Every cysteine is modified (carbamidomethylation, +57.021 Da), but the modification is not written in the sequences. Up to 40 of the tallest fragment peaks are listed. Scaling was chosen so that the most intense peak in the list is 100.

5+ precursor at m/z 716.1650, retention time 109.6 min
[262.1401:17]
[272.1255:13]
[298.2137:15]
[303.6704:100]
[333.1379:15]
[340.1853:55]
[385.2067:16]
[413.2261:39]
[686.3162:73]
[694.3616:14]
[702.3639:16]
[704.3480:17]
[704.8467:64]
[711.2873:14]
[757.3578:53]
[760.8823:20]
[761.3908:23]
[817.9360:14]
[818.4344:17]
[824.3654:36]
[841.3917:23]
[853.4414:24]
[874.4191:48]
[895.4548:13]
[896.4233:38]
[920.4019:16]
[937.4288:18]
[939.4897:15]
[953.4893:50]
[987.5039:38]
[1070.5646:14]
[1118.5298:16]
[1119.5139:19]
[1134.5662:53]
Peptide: LPEIIAAMKVDDLLLITADHGNDPTYAGTDHTR (prob. 0.60); or another sequence or form (prob. 0.40)
Precursor neutral mass: 3575.789 Da
Matched peaks: y3 = 413.2261 | y6 = 686.3162 | y7 = 757.3578 | y10 = 1118.5298 | b3 = 340.1853 | int(IIA) = 298.2137

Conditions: This sample is of Streptococcus mutans serotype C origin. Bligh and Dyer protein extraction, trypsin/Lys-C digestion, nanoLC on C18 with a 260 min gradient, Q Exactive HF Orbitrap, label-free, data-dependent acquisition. Sample conditions: material: cytoplasmic membrane; medium: Terleckyj defined medium; genotype: wild type. Peptides were generated by digestion with trypsin. The data come from Q Exactive HF.